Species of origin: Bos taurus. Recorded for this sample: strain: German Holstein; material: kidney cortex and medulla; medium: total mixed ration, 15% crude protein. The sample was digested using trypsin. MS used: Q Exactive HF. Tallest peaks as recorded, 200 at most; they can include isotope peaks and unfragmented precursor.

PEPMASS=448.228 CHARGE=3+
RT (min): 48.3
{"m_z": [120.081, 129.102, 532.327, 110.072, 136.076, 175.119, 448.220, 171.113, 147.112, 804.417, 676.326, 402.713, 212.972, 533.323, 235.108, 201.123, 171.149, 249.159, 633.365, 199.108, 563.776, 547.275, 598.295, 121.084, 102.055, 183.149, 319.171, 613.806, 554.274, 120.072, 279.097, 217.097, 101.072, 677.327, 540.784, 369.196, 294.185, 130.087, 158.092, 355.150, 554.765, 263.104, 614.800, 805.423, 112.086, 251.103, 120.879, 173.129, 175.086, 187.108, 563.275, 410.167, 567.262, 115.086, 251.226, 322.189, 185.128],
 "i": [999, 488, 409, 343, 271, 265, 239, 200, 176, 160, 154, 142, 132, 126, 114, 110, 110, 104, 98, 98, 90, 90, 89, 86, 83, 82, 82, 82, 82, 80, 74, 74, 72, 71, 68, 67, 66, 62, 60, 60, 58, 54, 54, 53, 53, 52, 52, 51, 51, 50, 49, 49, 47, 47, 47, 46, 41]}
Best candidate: FDYLKEEVGSR
Reliability: 0.99
Matched intensity: 41%
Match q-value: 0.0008
Order taken from the database: Y3-L4, E7-V8, G9-S10
Interpreted peaks: [(120.081, "immonium F"), (136.076, "immonium Y"), (175.119, "y1"), (804.417, "y7"), (676.326, "y6"), (402.713, "y7^2"), (235.108, "a2"), (547.275, "y5"), (598.295, "y10^2"), (121.084, "immonium F+i"), (102.055, "immonium E"), (319.171, "y3"), (677.327, "y6+i"), (540.784, "y9^2"), (158.092, "y1-NH3"), (263.104, "b2"), (805.423, "y7+i"), (112.086, "immonium R-NH3")]